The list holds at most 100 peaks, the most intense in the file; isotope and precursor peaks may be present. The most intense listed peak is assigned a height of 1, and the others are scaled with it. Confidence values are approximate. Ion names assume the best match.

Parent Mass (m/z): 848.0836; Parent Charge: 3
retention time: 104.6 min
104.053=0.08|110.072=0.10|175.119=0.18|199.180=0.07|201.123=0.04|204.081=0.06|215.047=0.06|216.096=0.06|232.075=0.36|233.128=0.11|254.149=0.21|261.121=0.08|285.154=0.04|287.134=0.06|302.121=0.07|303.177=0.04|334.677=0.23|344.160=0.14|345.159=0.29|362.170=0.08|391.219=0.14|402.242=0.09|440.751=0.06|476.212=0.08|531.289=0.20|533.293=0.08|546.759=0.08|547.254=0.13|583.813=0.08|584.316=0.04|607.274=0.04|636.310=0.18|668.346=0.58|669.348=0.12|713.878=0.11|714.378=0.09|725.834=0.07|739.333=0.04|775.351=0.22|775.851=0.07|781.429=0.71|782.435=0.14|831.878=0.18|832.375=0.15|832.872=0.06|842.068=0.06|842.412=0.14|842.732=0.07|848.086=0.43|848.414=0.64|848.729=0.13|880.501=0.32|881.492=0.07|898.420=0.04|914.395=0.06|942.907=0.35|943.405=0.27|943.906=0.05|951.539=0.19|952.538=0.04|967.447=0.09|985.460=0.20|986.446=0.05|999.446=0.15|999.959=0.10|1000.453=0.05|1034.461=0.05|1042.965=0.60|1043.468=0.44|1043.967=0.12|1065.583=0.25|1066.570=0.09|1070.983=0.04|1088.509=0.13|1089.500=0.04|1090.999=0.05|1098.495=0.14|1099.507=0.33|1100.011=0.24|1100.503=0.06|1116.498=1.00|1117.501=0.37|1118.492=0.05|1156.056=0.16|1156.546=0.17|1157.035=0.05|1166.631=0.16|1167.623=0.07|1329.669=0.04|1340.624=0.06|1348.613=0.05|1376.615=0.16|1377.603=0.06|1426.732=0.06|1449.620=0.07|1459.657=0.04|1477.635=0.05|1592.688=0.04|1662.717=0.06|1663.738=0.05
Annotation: y1 +R at 175.119; y2 +Q at 303.177; y3 +V at 402.242; y4 +E at 531.289; y5 +H at 668.346; y5^2 at 334.677; y6 +I at 781.429; y6^2 at 391.219; y7 +V at 880.501; y7^2 at 440.751; y8 +A at 951.539; y9 +N at 1065.583; y9^2 at 533.293; y10 +T at 1166.631; y10^2 at 583.813; y11 +Y at 1329.669; y12 +P at 1426.732; y12^2 at 713.878; b8 at 898.420; b9 +S at 985.460; b10 +M at 1116.498; b11^2 +P at 607.274; b12 +Y at 1376.615; b13 +T at 1477.635; b13^2 at 739.333; b15 +NA at 1662.717; b15^2 at 831.878; b19^2 at 1070.983; b9-H2O at 967.447; b10-H2O at 1098.495; b13-H2O at 1459.657; a10 at 1088.509; a12 at 1348.613; prec-H2O^3 at 842.068; prec-NH3^3 at 842.412; prec^3 at 848.086; internal SL at 201.123; internal TN at 216.096; internal PY-CO at 233.128; internal PY at 261.121; internal NAV at 285.154; internal TNA at 287.134; internal PYT-H2O at 344.160; internal PYT at 362.170; internal PYTN at 476.212; internal PYTNA at 547.254; imm M at 104.053; imm H at 110.072; y10^2 M+1 at 584.316; y5 M+1 at 669.348; y12^2 M+1 at 714.378; y6 M+1 at 782.435; b15^2 M+1 at 832.375; b15^2 M+2 at 832.872; prec^3 M+1 at 848.414; y8 M+1 at 952.538; b10 M+1 at 1117.501
Best hit: [-17.0265]-QVSLSDRESMPYTNAVIHEVQR
Probability correct: 99%
Modified residues: cyclisation to pyroglutamate on the N-terminus | Formula: C108H172N32O37S | Calculated monoisotopic mass: 2541.2282 Da | Error: +0.3 ppm | Share of listed intensity explained: 61% | Bond coverage: 14 of 21 | Protein's organism: Mus musculus

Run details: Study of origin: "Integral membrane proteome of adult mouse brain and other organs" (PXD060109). The sample was prepared from Mus musculus. Conditions of this sample: genotype: wild type; material: kidney; extract: integral membrane fraction (carbonate-extracted); time: adult. Proteins were proteolysed with trypsin.